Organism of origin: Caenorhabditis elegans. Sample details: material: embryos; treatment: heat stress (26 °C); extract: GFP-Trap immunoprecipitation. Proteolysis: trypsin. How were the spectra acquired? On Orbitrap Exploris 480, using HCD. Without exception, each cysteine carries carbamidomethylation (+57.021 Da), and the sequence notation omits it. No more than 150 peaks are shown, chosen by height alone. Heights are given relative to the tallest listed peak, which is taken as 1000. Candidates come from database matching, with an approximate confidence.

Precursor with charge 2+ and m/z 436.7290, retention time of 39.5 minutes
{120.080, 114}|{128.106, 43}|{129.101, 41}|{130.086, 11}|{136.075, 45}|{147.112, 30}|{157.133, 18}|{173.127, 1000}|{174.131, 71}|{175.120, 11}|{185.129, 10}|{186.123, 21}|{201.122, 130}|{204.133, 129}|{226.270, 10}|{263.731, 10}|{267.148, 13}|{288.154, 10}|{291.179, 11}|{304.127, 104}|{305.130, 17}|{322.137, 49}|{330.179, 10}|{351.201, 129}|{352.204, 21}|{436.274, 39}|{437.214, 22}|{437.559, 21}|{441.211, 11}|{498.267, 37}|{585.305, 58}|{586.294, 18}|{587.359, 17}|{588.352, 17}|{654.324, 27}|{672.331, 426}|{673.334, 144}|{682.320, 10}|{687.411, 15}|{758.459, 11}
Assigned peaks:
| m/z | ion |
|---|---|
| 147.112 | y1 +K |
| 204.133 | y2 +G |
| 351.201 | y3 +F |
| 498.267 | y4 +F |
| 585.305 | y5 +S |
| 672.331 | y6 +S |
| 201.122 | b2 +SI |
| 288.154 | b3 +S |
| 129.101 | y1-H2O |
| 130.086 | y1-NH3 |
| 186.123 | y2-H2O |
| 654.324 | y6-H2O |
| 173.127 | a2 |
| 304.127 | int SSF-H2O |
| 322.137 | int SSF |
| 120.080 | imm. F |
| 174.131 | a2 M+1 |
| 305.130 | int SSF-H2O M+1 |
| 352.204 | y3 M+1 |
| 673.334 | y6 M+1 |
Ranking:
- SISSFFGK, 99%
PTMs: none | Matched intensity: 88% | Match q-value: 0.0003 | From protein: Ribonuclease H2 subunit B wHTH domain-containing protein (CELE_F21D5.6, Q19684) | Position in protein: 280-287 | Neutral mass: 871.443 Da | Stretches of unproven order: S1-I2